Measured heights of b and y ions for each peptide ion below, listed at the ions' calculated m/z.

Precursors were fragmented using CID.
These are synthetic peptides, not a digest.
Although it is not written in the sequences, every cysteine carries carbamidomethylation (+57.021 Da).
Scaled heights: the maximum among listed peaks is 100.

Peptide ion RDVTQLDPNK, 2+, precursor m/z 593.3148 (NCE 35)
'261.16': 3 y2;
'272.14': 1 b2;
'357.20': 1 b6(2+);
'358.21': 46 y3;
'371.20': 1 b3;
'408.22': 1 y7(2+);
'463.24': 1 b8(2+);
'472.25': 1 b4;
'473.24': 2 y4;
'520.26': 1 b9(2+);
'586.32': 1 y5;
'600.31': 1 b5;
'713.39': 5 b6;
'714.38': 2 y6;
'815.43': 1 y7;
'828.42': 100 b7;
'914.49': 1 y8;
'925.47': 1 b8;
'1029.52': 1 y9;
'1039.52': 4 b9

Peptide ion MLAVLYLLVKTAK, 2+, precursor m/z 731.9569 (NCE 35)
'218.15': 4 y2;
'245.13': 47 b2;
'316.17': 36 b3;
'319.20': 32 y3;
'330.23': 3 y6(2+);
'415.24': 29 b4;
'447.29': 25 y4;
'468.30': 2 y8(2+);
'524.84': 5 y9(2+);
'528.32': 23 b5;
'546.36': 35 y5;
'574.38': 27 y10(2+);
'609.89': 60 y11(2+);
'623.39': 21 b11(2+);
'659.45': 68 y6;
'666.44': 34 y12(2+);
'772.53': 50 y7;
'804.47': 26 b7;
'917.55': 33 b8;
'935.59': 100 y8;
'1016.62': 22 b9;
'1048.68': 75 y9;
'1144.72': 1 b10;
'1147.74': 20 y10;
'1218.78': 31 y11;
'1245.76': 12 b11;
'1316.80': 10 b12;
'1331.87': 4 y12

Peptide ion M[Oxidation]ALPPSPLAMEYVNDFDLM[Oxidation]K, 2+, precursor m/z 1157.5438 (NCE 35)
'332.16': 1 b3;
'429.22': 4 b4;
'522.26': 4 y4;
'613.30': 2 b6;
'645.29': 1 y10(2+);
'669.33': 1 y5;
'710.35': 14 b7;
'710.81': 14 y11(2+);
'784.35': 2 y6;
'823.44': 1 b8;
'851.40': 2 y14(2+);
'894.48': 2 b9;
'898.40': 3 y7;
'991.97': 100 y17(2+);
'1048.51': 5 y18(2+);
'1084.03': 1 y19(2+);
'1289.57': 3 y10;
'1317.62': 1 b12;
'1416.69': 4 b13;
'1420.61': 2 y11;
'1491.65': 1 y12;
'1530.73': 3 b14;
'1645.76': 2 b15;
'1701.79': 9 y14;
'1788.82': 2 y15;
'1792.83': 1 b16;
'1885.87': 1 y16;
'1907.86': 1 b17;
'1982.92': 17 y17

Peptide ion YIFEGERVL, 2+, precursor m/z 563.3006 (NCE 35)
'231.17': 2 y2;
'258.66': 1 y4(2+);
'277.15': 36 b2;
'287.17': 1 y5(2+);
'351.69': 1 y6(2+);
'387.27': 7 y3;
'424.22': 8 b3;
'425.23': 20 y7(2+);
'448.22': 13 b7(2+);
'481.77': 1 y8(2+);
'497.75': 24 b8(2+);
'516.31': 5 y4;
'553.27': 5 b4;
'573.34': 35 y5;
'610.29': 2 b5;
'702.38': 22 y6;
'739.33': 3 b6;
'849.45': 100 y7;
'895.43': 8 b7;
'962.53': 1 y8;
'994.50': 8 b8

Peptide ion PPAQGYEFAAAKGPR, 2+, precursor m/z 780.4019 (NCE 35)
'266.15': 5 b3;
'272.17': 3 y2;
'329.19': 15 y3;
'394.21': 12 b4;
'409.24': 1 y8(2+);
'451.23': 3 b5;
'457.29': 9 y4;
'473.76': 1 y9(2+);
'528.33': 15 y5;
'555.29': 2 y10(2+);
'583.80': 6 y11(2+);
'599.36': 20 y6;
'614.29': 7 b6;
'616.31': 2 b12(2+);
'644.82': 6 b13(2+);
'647.83': 18 y12(2+);
'670.40': 25 y7;
'683.35': 10 y13(2+);
'693.35': 4 b14(2+);
'731.88': 100 y14(2+);
'743.34': 18 b7;
'817.47': 38 y8;
'890.40': 7 b8;
'946.51': 29 y9;
'961.44': 4 b9;
'1032.48': 5 b10;
'1103.52': 5 b11;
'1109.57': 21 y10;
'1166.60': 50 y11;
'1231.61': 9 b12;
'1288.63': 2 b13;
'1294.65': 14 y12;
'1365.69': 16 y13;
'1385.68': 3 b14;
'1462.74': 6 y14